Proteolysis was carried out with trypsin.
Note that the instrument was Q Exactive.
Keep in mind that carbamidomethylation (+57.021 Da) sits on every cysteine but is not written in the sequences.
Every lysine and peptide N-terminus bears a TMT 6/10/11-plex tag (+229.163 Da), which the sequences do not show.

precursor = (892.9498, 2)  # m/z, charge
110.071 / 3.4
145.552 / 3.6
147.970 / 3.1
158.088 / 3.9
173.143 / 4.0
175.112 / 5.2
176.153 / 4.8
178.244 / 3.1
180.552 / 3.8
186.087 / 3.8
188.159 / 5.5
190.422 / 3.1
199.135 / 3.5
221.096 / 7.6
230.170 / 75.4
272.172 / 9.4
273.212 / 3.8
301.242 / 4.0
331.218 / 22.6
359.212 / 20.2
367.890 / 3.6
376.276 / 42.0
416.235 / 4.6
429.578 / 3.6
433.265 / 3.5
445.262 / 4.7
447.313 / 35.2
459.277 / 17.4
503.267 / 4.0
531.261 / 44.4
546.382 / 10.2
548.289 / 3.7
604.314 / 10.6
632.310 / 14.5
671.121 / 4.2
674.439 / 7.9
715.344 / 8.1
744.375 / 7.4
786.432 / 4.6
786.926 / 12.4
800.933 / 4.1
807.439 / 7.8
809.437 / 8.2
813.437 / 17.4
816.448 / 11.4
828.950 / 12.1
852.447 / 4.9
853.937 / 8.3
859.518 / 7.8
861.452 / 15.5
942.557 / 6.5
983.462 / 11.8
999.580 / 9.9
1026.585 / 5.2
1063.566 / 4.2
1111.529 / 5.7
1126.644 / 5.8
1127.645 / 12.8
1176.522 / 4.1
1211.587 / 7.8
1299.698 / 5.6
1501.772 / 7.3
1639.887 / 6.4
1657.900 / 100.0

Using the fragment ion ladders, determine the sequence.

A precursor at m/z 892.9498 with charge 2+ means a neutral mass of 1783.885 Da.

Here is the y series, read from the C-terminus and starting from water plus a proton (19.018):
y1 376.276: +357.258 = K(+229.16)
y2 447.313: +71.037 = A
y3 546.382: +99.069 = V
y4 674.439: +128.057 = Q
y6 859.518: +185.079 = possibly A + N, or G + Q (order not shown)
How far from the last y ion to MH+? 925.37 = a stretch that the mass alone does not identify

b series read N-terminus first; origin at a proton (1.007):
b1 359.212: +358.205 = E with the terminal +229.16
b2 416.235: +57.023 = G
b3 531.261: +115.026 = D
b4 632.310: +101.049 = T

From b 632.310, y 859.518 and the neutral mass: 294.07 = a gap consistent with M(+15.99) + M(+15.99)

These steps get as far as EGDT<294.07><185.079>QVAK, leaving the gaps open.

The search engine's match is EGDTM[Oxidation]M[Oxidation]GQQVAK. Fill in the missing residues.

M[Oxidation]M[Oxidation] accounts for the 294.07 gap (calc. 294.071).
GQ accounts for the 185.079 gap (calc. 185.080).
Its calculated mass is 1783.885 Da, and the precursor gives 1783.885.

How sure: 99%
Peak annotations: 230.170 [cleaved tag]; 331.218 [a1]; 359.212 [b1]; 376.276 [y1]; 416.235 [b2]; 447.313 [y2]; 503.267 [a3]; 531.261 [b3]; 546.382 [y3]; 604.314 [a4]; 632.310 [b4]; 674.439 [y4]; 715.344 [b5-CH4SO]; 859.518 [y6]; 942.557 [y7-CH4SO]